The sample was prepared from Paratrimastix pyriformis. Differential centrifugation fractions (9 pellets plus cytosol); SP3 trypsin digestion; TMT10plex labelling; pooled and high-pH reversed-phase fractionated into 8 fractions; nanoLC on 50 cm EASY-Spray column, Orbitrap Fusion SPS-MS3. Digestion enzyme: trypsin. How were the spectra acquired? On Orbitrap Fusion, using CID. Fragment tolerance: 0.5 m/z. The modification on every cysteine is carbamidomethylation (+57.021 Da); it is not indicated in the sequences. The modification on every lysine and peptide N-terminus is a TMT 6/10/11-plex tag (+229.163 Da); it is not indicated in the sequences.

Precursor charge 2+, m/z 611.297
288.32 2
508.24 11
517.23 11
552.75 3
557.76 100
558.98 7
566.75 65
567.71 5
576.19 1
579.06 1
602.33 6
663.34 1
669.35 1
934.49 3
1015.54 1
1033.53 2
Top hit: EEAPM[+15.9949]ETVA (0.90)
PTMs: oxidation on M5
Elemental formula: C48[13C]4H85N10[15N]O20S
Bonds covered: 1 of 8
Protein match: 60S ribosomal protein L3 (PAPYR_9099, A0ABQ8UBZ4)
Location: 382-390
Organism: Paratrimastix pyriformis
Measured neutral mass: 1220.579 Da
Residues whose order the peaks leave open: E1-T7, V8-A9
Annotated peaks: b(7) 1033.53, b(7)-H2O 1015.54, parent-H2O^2 602.33